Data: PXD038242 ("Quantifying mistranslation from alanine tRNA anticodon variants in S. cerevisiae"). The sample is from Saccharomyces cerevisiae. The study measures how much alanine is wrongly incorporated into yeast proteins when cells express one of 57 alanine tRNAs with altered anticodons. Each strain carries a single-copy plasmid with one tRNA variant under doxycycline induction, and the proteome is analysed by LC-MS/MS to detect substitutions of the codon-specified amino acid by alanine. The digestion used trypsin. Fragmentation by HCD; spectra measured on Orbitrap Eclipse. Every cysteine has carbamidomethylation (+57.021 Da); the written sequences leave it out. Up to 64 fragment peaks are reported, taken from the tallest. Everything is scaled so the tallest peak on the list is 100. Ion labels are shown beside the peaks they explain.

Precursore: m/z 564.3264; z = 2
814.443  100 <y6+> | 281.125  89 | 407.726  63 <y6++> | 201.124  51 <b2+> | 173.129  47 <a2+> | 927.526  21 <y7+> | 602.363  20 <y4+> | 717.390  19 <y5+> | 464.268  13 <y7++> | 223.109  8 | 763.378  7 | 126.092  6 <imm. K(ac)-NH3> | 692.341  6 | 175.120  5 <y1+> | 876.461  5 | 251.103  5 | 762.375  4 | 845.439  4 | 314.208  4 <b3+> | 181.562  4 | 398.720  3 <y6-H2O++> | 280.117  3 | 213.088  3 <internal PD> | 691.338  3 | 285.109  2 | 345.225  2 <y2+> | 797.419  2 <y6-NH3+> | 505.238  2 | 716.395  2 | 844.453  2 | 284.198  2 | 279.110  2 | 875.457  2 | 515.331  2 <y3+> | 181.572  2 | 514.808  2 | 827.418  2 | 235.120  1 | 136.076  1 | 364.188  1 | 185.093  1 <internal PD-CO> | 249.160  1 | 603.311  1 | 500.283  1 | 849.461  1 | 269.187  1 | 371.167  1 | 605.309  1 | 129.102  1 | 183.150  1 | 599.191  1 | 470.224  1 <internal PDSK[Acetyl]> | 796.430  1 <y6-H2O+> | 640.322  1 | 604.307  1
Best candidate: TVLPDSK[Acetyl]K[Acetyl]R
Estimated probability: 90%
Calculated monoisotopic mass: 1126.6346 Da | Mass error: +3.2 ppm | Matched intensity: 68% | Bond coverage: 7 of 8 | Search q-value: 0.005 | Residues whose order the peaks leave open: T1-V2